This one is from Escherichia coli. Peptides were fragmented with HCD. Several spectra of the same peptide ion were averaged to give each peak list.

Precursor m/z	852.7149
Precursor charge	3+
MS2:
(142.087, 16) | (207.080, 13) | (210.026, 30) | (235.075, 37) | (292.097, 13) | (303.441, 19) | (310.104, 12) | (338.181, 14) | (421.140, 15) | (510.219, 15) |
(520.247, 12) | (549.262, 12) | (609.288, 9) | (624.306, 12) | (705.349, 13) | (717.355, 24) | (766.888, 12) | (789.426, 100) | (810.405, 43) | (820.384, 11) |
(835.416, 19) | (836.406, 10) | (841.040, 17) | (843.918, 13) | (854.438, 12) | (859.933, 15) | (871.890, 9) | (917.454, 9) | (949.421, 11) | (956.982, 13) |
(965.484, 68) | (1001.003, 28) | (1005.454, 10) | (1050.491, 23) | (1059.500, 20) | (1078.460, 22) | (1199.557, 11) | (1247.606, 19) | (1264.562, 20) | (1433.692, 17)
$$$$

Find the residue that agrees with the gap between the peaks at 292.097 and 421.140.
Spacing 129.043 -> glutamate (E), residue mass 129.043.

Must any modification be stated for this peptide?
Yes, the peptide carries oxidation on M1 and dioxidation on C5.

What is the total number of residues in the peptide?
26 amino acid residues.

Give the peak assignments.
ion	m/z
a2	207.080
b2	235.075
b3	292.097
b4	421.140
y6	520.247
y13++	624.306
y15++	717.355
y16++	766.888
y17++	810.405
y9	835.416
y9 13C	836.406
y18++	859.933
y20-NH3++	956.982
y20++	965.484
y21++	1001.003
y13	1247.606
y15	1433.692

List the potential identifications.
M[Oxidation]SGEC[Dioxidation]APNVSVSVSTSHTTISGGGSR (0.99)

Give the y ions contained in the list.
y6, y9, y13, y15, y16, y17, y18, y20 and y21.

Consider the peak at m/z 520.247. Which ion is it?
m/z 520.247 is due to y6, that is, the last 6 residues (SGGGSR), charge 1+.

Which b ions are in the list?
b2, b3 and b4.